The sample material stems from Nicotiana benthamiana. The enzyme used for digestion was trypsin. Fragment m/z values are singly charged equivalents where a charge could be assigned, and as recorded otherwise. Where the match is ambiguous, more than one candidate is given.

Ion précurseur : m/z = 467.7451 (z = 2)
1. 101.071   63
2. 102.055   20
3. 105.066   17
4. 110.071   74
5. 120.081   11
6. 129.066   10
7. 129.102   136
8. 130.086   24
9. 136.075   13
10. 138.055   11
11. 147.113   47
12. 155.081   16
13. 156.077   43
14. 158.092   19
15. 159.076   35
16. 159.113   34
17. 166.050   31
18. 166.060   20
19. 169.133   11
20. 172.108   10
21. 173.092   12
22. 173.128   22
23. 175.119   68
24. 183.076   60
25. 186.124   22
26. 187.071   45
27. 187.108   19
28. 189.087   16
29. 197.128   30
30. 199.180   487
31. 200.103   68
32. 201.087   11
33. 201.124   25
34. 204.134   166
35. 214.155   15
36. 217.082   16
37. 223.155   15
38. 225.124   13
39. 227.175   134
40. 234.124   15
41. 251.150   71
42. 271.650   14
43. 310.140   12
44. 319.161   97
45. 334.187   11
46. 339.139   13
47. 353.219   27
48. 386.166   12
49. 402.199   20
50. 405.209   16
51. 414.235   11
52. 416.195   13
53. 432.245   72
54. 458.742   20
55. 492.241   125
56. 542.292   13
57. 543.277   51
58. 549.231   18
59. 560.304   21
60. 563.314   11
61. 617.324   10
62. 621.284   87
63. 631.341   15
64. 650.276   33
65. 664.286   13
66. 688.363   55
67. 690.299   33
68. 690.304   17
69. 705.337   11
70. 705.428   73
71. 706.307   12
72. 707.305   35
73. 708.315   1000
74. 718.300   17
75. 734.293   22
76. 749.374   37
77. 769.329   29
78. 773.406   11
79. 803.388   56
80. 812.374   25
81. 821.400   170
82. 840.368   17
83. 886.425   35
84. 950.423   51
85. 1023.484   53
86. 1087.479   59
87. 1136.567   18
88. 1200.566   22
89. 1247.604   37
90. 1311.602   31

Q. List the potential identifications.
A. LLSESTER
Est. probability: 99%
Close rivals: none in contention

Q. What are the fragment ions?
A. imm. E at 102.055 | y1-NH3 at 158.092 | int. LS-CO at 173.128 | y1 at 175.119 | int. ST at 189.087 | a2 at 199.180 | int. LS at 201.124 | int. SE at 217.082 | b2 at 227.175 | y7-H2O++ at 402.199 | y3 at 405.209 | p-H2O++ at 458.742 | y4 at 492.241 | y5 at 621.284 | y6-H2O at 690.304 | y6 at 708.315 | y7-H2O at 803.388 | y7 at 821.400

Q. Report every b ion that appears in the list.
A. b2.

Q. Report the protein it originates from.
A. Protein HGV2 (LOC104221802, A0A1U7WAI4, Nicotiana sylvestris), residues 317 to 324 (other genes whose proteins hold it: 1).